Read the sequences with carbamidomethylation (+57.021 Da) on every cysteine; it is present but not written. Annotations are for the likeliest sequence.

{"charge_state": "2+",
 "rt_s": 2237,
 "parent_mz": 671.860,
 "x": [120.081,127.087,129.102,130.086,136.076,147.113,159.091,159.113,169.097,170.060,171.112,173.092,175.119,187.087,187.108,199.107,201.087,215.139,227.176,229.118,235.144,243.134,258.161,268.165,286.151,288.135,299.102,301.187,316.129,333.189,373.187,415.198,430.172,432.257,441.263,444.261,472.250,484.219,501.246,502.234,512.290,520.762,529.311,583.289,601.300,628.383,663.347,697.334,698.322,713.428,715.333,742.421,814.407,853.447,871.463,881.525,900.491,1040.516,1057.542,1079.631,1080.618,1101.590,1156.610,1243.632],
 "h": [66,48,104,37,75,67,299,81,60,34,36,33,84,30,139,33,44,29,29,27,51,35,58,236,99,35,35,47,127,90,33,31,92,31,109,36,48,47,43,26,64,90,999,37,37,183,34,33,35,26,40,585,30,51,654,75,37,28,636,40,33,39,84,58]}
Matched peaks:
159.091,immonium W
159.113,a2
169.097,b2-18
175.119,y1
187.108,b2
258.161,y2-18
268.165,b3-18
288.135,internal WE-28
316.129,internal WE
333.189,y3
373.187,internal SVW
415.198,internal VWE
430.172,internal WEN
432.257,y4
444.261,a4
472.250,b4
512.290,y5-17
520.762,y9-17^2
529.311,y5
583.289,b5-18
601.300,b5
628.383,y6
663.347,parent-17^2
697.334,b6-18
698.322,b6-17
715.333,b6
742.421,y7
814.407,b7
853.447,y8-18
871.463,y8
1040.516,y9-17
1057.542,y9
1156.610,y10
1243.632,y11
Suggested sequence: VSVWENVPVGTR
Probability: 99%
Could also be: none
Mods: none
Theoretical neutral mass: 1341.7041 Da
Share of listed intensity explained: 78%
Bonds covered: 10 of 11
Precursor neutral mass: 1341.705 Da

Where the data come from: Recorded for this sample: run type: standard. Fragmentation was done with HCD. Material: synthetic peptides.